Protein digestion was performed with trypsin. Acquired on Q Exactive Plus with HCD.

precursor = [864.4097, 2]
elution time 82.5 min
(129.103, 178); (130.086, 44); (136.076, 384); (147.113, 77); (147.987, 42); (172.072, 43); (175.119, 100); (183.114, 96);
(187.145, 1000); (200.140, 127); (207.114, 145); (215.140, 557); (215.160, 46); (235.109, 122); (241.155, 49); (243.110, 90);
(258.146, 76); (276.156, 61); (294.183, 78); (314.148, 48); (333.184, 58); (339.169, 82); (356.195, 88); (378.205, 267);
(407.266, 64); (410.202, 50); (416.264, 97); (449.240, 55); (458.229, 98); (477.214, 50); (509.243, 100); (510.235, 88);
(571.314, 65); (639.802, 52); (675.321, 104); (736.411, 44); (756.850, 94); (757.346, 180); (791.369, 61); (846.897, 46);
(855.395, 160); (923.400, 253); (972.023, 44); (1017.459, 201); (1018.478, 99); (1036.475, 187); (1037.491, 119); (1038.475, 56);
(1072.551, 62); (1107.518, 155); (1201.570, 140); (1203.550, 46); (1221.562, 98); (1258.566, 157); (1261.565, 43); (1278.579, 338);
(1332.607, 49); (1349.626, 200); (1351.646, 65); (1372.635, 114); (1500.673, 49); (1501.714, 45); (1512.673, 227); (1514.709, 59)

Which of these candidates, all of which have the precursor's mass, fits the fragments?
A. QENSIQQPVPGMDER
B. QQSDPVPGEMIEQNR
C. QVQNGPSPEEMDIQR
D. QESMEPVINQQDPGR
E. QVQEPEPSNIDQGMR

C; QVQNGPSPEEMDIQR. Ion types: b and y; matched: 1 for A, 1 for B, 10 for C, 1 for D and 6 for E.

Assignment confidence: 99%
Fragment annotation: y1 at 175.119 | a2 at 200.140 | b3-NH3 at 339.169 | b3 at 356.195 | y3 at 416.264 | y8 2+ at 509.243 | b5-NH3 at 510.235 | y6 at 791.369 | precursor-H2O 2+ at 855.395 | y8 at 1017.459 | y10 at 1201.570 | y11 at 1258.566 | y12 at 1372.635 | y13 at 1500.673